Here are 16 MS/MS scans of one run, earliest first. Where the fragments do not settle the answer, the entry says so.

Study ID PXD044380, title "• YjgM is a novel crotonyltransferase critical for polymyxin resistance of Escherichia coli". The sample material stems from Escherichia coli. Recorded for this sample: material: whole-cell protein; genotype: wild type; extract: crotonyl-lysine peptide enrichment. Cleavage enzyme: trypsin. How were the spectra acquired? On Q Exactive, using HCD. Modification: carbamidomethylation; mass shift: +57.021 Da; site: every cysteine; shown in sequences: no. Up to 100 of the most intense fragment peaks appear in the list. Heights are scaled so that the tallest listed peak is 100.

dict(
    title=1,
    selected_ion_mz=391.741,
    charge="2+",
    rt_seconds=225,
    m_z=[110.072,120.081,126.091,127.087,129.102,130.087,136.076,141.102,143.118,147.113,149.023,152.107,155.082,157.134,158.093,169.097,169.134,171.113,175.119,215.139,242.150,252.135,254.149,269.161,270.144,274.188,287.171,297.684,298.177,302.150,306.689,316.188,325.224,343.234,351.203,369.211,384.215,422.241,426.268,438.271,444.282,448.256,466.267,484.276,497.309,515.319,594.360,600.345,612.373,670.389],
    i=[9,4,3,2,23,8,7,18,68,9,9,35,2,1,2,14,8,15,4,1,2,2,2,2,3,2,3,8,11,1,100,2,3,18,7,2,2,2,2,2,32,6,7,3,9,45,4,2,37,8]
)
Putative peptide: AVPATK(cr)K
Est. probability: 0.90
Mods: crotonylation on K6 | Calculated mass: 781.4698 Da | Backbone bonds with an ion: 5 of 6
Annotated peaks:
129.102: y(1)-H2O
130.087: y(1)-NH3
141.102: int(PA-CO)
143.118: a(2)
147.113: y(1)
169.097: int(PA)
171.113: b(2)
252.135: int(PAT-H2O)
270.144: int(PAT)
297.684: y(5)-H2O++
298.177: y(5)-NH3++
306.689: y(5)++
325.224: y(2)-H2O
343.234: y(2)
351.203: int(ATK(cr)-H2O)
369.211: int(ATK(cr))
422.241: b(5)-H2O
426.268: y(3)-H2O
444.282: y(3)
466.267: int(PATK(cr))
497.309: y(4)-H2O
515.319: y(4)
594.360: y(5)-H2O
612.373: y(5)

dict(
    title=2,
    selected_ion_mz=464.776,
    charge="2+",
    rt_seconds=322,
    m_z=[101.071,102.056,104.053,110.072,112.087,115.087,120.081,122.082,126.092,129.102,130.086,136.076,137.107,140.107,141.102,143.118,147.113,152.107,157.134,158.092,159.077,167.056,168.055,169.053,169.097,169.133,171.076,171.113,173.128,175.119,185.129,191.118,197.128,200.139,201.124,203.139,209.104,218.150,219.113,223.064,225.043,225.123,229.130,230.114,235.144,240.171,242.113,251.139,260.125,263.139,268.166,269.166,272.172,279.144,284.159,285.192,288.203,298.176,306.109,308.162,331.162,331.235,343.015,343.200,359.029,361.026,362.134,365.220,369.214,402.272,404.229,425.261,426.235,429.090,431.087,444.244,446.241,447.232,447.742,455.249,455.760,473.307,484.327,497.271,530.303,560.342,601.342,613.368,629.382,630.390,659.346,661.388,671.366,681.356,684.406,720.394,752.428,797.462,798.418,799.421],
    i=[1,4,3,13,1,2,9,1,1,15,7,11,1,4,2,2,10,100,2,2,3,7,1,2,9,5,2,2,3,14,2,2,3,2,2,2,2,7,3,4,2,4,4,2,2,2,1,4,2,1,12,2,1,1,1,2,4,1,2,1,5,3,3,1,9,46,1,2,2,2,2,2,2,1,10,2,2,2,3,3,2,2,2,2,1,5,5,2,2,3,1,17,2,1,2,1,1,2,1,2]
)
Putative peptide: no peptide assigned

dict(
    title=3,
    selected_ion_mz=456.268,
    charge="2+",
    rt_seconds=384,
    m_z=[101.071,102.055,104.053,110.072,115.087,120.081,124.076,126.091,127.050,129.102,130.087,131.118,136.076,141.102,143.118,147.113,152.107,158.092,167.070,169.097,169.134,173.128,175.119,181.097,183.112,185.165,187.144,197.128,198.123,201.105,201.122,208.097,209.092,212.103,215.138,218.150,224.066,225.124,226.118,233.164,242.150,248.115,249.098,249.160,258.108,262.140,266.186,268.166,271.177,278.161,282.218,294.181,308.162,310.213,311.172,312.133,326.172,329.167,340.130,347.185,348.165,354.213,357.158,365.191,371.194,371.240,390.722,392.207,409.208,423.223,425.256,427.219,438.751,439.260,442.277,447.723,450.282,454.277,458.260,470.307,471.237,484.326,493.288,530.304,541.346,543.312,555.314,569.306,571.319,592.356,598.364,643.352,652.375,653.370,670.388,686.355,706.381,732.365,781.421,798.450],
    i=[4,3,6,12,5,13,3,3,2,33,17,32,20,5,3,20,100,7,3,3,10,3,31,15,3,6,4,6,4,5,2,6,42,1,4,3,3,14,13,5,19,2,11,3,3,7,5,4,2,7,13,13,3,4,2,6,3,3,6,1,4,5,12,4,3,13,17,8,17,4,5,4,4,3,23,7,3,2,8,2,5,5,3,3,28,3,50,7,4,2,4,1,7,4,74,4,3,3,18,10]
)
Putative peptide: LQDALK(cr)R
Est. probability: 0.85
Mods: crotonylation on K6 | Calculated mass: 910.5236 Da | Backbone bonds with an ion: 5 of 6
Annotated peaks:
101.071: immonium Q
158.092: y(1)-NH3
175.119: y(1)
225.124: b(2)-NH3
242.150: b(2)
354.213: y(2)-NH3
371.240: y(2)
390.722: y(6)-H2O++
484.326: y(3)
652.375: y(5)-H2O
670.388: y(5)
781.421: y(6)-NH3
798.450: y(6)

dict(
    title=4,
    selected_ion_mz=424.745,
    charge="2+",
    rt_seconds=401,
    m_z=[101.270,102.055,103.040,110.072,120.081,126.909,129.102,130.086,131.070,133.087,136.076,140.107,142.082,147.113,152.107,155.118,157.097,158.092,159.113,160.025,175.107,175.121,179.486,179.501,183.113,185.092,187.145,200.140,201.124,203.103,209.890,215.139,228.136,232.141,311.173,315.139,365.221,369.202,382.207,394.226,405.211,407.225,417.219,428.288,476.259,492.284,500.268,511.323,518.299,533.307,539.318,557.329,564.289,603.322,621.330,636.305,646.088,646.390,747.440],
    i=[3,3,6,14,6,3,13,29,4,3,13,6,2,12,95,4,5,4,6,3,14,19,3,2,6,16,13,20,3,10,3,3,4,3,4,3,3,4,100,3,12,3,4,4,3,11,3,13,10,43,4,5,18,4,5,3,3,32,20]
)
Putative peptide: TTITKER
Est. probability: 0.65
Annotated peaks:
102.055: immonium E
158.092: y(1)-NH3
175.107: a(2)
175.121: y(1)
185.092: b(2)-H2O
203.103: b(2)
365.221: y(6)-H2O++
533.307: y(4)
646.390: y(5)
747.440: y(6)

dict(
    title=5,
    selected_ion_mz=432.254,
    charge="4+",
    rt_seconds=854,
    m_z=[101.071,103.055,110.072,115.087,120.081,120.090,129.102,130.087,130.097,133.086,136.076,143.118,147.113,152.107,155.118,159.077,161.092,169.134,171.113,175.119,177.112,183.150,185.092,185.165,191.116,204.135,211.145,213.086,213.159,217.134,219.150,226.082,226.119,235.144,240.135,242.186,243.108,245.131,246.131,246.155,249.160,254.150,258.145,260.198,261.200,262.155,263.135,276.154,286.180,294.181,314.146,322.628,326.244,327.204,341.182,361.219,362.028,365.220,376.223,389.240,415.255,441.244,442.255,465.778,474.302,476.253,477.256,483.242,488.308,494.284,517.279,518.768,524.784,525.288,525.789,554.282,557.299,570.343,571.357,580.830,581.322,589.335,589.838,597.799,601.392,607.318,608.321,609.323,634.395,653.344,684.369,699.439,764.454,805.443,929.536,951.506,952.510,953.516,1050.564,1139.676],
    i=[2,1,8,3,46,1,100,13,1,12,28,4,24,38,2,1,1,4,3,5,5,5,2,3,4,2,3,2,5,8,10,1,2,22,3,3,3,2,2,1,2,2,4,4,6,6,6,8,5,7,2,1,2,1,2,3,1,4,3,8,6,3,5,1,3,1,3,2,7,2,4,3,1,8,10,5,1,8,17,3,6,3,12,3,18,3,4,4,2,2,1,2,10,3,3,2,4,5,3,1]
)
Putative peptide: not identified

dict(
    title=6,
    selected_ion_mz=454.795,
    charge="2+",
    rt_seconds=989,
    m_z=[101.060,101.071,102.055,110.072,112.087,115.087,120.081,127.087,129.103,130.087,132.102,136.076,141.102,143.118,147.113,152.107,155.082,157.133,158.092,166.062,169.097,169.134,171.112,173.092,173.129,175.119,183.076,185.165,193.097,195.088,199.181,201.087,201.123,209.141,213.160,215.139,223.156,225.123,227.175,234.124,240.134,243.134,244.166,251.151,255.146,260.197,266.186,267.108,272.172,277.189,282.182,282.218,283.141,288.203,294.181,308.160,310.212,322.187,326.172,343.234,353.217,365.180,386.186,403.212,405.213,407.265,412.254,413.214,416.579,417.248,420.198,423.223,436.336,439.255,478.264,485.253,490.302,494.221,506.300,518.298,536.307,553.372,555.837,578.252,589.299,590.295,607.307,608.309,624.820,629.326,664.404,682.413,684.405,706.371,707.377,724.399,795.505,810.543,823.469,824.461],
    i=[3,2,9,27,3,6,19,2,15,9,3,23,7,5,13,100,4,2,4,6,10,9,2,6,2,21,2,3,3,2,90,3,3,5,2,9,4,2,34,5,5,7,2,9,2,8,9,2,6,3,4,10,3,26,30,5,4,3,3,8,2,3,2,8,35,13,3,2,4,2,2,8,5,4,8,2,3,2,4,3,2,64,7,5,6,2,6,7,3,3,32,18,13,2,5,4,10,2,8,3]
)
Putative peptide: LLEPK(cr)IK
Est. probability: 0.80
Annotated peaks:
102.055: immonium E
129.103: y(1)-H2O
130.087: y(1)-NH3
147.113: y(1)
199.181: a(2)
227.175: b(2)
260.197: y(2)
277.189: y(4)++
405.213: int(EPK(cr)-H2O)
407.265: int(PK(cr)I)
423.223: int(EPK(cr))
536.307: int(LEPK(cr))
553.372: y(4)
664.404: y(5)-H2O
682.413: y(5)
795.505: y(6)

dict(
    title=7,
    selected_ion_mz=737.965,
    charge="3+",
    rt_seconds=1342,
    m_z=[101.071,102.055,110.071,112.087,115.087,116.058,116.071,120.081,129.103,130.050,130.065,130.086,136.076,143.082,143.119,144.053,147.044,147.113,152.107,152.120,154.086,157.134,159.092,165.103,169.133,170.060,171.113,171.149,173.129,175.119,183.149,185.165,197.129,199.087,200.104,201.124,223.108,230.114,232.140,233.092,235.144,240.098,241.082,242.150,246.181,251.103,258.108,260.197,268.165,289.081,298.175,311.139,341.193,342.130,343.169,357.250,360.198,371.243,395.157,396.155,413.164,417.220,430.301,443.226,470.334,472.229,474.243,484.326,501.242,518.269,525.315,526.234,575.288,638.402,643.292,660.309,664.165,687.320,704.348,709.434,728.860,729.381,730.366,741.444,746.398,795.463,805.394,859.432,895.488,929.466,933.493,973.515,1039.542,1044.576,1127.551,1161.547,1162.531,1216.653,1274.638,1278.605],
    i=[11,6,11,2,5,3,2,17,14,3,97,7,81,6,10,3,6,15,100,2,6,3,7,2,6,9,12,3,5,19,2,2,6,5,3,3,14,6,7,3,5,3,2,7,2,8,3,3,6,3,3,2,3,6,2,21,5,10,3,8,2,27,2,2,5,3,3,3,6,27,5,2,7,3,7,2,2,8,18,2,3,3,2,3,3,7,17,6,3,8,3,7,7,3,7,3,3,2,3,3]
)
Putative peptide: no confident match

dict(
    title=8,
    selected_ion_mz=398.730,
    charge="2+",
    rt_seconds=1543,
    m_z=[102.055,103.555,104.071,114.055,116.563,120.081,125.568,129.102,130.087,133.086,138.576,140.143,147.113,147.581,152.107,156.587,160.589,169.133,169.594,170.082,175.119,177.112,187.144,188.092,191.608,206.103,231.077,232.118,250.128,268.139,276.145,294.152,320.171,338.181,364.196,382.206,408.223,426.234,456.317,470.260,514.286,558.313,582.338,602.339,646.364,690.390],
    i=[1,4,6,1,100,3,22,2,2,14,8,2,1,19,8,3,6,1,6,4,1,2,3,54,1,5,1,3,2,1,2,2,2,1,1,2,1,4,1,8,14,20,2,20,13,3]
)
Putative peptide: unidentified

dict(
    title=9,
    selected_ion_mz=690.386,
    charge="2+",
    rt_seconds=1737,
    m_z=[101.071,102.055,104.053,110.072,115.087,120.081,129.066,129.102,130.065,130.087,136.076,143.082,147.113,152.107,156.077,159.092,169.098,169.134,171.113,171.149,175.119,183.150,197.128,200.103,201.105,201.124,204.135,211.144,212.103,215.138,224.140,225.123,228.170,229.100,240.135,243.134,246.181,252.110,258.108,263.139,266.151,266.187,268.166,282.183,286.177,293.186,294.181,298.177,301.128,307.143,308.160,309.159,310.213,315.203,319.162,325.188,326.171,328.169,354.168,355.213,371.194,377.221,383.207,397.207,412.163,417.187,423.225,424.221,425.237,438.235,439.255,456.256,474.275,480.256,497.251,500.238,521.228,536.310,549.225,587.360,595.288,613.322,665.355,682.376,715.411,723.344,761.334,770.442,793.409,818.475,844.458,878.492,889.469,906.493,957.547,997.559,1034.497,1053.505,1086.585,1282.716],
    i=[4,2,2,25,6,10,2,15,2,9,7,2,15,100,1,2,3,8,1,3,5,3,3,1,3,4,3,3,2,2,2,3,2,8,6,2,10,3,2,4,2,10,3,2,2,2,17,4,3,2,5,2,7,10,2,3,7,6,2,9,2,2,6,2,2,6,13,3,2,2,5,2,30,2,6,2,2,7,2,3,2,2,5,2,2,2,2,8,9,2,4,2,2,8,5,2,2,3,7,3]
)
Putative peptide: K(cr)WNIPSGTIPAK
Est. probability: 0.45
Annotated peaks:
129.102: y(1)-H2O
130.087: y(1)-NH3
147.113: y(1)
159.092: immonium W
169.134: a(1)
201.124: y(2)-NH3
298.177: y(3)-NH3
315.203: y(3)
355.213: a(2)
383.207: b(2)
497.251: b(3)
770.442: y(8)
997.559: y(10)

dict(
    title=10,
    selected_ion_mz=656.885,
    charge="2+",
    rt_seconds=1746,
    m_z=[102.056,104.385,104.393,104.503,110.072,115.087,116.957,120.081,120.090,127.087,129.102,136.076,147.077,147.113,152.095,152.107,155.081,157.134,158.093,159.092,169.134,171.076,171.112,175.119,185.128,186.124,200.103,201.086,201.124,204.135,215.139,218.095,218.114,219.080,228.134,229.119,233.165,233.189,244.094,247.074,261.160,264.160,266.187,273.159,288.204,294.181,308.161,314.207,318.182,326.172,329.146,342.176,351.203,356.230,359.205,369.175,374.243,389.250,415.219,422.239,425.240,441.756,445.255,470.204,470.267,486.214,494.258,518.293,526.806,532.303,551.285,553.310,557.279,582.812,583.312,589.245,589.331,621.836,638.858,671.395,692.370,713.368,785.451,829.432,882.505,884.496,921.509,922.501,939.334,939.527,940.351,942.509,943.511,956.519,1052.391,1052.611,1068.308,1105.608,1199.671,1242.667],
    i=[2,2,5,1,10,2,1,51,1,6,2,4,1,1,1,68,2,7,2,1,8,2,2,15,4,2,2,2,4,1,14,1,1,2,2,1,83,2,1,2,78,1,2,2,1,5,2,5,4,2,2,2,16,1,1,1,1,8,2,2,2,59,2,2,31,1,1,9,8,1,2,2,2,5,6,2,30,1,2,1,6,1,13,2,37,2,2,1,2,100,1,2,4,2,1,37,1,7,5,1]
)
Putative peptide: unidentified

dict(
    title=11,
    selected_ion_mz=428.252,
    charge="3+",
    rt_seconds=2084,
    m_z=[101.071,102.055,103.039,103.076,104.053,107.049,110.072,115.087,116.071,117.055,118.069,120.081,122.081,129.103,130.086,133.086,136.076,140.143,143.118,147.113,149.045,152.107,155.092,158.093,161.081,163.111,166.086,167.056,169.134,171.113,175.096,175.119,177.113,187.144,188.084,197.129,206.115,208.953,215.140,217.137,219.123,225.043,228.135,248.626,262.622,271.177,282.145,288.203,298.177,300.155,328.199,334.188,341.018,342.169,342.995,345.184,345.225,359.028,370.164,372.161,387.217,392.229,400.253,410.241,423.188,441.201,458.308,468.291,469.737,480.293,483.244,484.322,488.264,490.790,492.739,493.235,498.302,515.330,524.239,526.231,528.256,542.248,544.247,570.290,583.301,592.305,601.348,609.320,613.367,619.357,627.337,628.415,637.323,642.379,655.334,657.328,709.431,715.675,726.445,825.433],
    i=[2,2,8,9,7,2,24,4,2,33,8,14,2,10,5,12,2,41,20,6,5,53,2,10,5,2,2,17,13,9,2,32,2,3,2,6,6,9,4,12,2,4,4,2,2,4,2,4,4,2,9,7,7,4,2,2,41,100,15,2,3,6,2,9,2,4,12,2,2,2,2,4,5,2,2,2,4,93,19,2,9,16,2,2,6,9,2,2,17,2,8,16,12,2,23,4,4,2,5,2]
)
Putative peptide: TK(cr)DELIARLR
Est. probability: 0.30
Annotated peaks:
102.055: immonium E
158.093: y(1)-NH3
175.119: y(1)
262.622: b(4)-H2O++
271.177: y(2)-NH3
288.203: y(2)
298.177: b(2)
524.239: b(4)-H2O
542.248: b(4)
627.337: a(5)
637.323: b(5)-H2O
655.334: b(5)

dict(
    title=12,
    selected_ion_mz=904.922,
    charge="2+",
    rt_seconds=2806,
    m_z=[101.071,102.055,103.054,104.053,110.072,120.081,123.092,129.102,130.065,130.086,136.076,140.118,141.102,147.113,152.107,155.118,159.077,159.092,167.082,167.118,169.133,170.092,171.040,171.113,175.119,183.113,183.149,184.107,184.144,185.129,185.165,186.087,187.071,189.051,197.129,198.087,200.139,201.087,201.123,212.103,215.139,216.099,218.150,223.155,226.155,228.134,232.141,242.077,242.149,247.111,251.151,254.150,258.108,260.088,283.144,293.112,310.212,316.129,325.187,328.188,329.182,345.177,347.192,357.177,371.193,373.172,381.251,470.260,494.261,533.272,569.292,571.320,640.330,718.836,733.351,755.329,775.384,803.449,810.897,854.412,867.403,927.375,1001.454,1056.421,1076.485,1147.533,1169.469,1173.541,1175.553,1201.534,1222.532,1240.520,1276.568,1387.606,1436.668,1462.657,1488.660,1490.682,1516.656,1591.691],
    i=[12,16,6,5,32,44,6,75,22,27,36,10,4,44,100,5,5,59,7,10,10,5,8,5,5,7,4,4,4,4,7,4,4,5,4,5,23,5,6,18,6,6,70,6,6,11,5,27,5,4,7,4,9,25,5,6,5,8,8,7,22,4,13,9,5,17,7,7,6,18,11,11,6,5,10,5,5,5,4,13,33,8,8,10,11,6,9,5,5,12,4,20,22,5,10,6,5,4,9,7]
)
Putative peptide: unassigned

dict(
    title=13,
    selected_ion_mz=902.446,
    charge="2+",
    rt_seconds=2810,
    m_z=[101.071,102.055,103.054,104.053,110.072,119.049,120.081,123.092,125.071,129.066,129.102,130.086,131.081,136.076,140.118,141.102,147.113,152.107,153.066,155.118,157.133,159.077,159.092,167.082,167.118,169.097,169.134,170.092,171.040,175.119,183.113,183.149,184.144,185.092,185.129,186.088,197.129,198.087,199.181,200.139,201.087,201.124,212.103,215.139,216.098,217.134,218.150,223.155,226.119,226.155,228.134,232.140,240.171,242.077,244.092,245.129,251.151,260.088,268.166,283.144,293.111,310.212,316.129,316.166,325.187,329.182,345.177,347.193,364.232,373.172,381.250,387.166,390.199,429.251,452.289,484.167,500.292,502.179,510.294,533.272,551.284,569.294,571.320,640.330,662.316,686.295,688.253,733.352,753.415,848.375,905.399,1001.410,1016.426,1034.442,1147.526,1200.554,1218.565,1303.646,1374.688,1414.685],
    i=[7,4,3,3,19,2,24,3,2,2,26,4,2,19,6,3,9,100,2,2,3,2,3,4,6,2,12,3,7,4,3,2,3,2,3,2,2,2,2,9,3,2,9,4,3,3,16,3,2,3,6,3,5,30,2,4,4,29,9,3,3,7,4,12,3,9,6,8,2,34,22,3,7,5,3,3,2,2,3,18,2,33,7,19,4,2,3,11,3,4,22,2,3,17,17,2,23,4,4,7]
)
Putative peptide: not identified

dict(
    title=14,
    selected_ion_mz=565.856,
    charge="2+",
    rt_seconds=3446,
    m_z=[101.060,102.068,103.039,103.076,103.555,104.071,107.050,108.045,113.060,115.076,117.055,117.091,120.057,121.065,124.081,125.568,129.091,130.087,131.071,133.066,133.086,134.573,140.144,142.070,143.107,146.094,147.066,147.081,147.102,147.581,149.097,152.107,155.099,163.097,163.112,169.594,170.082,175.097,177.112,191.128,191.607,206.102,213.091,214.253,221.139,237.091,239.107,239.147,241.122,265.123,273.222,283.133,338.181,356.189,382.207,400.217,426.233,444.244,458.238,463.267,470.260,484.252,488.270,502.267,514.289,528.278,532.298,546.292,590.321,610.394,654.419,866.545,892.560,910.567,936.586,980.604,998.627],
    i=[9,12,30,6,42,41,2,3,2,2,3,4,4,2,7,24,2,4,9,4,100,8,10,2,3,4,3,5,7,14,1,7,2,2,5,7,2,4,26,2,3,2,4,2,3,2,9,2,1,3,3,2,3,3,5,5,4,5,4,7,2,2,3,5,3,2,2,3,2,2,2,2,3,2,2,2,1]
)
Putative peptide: unknown

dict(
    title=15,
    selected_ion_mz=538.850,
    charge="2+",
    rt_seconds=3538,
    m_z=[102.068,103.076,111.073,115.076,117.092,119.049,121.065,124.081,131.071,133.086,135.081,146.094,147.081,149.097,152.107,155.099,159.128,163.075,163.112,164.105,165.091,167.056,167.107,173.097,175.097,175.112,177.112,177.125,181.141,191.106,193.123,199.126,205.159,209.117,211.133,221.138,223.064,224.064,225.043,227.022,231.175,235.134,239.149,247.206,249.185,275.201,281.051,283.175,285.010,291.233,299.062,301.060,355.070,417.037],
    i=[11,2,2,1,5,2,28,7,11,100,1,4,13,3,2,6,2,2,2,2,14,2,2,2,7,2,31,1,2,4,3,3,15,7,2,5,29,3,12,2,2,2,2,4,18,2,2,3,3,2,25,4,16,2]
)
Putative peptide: no peptide assigned

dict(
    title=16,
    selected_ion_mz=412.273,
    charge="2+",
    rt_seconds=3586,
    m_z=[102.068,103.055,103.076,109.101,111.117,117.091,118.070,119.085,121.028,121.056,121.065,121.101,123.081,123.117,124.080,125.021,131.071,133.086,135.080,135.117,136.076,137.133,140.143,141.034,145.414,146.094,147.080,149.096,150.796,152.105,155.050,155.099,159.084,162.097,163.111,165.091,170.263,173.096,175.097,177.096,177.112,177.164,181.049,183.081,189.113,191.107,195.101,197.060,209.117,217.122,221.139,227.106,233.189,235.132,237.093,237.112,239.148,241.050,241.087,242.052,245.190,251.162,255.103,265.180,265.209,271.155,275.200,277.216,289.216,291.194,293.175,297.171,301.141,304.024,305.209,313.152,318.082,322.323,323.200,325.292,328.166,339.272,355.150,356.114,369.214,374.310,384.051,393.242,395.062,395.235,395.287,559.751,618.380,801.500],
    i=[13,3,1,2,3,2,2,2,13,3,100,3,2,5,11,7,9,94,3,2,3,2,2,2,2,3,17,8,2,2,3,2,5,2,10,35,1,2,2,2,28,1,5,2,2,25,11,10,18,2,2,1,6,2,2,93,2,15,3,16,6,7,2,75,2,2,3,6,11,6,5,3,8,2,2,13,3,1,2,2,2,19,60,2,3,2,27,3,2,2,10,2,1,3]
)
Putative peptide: unidentified